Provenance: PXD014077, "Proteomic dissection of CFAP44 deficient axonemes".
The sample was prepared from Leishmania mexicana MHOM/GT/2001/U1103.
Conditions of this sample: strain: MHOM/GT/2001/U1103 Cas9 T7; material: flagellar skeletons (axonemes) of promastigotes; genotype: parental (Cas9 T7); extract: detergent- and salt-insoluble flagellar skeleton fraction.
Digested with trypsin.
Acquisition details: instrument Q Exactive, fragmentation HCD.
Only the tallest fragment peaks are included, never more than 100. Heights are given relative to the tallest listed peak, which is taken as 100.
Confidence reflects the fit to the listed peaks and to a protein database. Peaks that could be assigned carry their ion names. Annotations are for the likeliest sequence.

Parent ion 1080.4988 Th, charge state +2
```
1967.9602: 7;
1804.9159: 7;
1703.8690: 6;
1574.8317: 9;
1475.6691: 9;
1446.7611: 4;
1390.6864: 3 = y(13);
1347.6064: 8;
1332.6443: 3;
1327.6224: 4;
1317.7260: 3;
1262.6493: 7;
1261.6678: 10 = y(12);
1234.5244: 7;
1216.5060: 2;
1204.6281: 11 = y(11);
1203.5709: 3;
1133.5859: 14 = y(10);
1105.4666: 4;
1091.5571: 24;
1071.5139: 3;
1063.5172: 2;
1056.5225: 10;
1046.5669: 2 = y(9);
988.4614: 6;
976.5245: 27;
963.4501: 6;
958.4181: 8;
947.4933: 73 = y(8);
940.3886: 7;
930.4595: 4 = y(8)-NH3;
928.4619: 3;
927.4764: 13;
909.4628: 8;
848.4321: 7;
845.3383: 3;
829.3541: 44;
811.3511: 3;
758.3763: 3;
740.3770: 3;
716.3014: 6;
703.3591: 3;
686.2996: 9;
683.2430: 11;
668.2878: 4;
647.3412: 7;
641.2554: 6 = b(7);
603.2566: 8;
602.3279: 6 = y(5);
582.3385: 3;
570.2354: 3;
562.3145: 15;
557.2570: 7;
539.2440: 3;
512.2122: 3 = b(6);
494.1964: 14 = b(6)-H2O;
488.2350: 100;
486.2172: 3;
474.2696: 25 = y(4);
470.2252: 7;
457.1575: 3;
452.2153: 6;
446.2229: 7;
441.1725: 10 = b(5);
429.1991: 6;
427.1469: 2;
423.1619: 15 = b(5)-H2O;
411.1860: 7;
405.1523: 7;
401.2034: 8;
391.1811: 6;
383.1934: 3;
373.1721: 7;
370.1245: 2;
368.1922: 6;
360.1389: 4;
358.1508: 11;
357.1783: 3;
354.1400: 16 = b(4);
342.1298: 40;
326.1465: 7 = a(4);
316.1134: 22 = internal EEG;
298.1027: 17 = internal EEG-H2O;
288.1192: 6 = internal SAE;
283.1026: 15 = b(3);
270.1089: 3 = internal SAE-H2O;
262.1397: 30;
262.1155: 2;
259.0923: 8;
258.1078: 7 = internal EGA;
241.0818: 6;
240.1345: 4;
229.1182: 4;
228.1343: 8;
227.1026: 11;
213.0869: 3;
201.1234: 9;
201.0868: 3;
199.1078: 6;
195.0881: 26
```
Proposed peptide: (pyro)-QNGASAEEEGASVPFTQPTTR (confident, 99%)
PTMs: cyclisation to pyroglutamate on the N-terminus | Chemical formula: C90H138N26O36 | Explained intensity: 29% | Bond coverage: 13 of 20 | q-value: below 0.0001 | Neutral mass: 2158.983 Da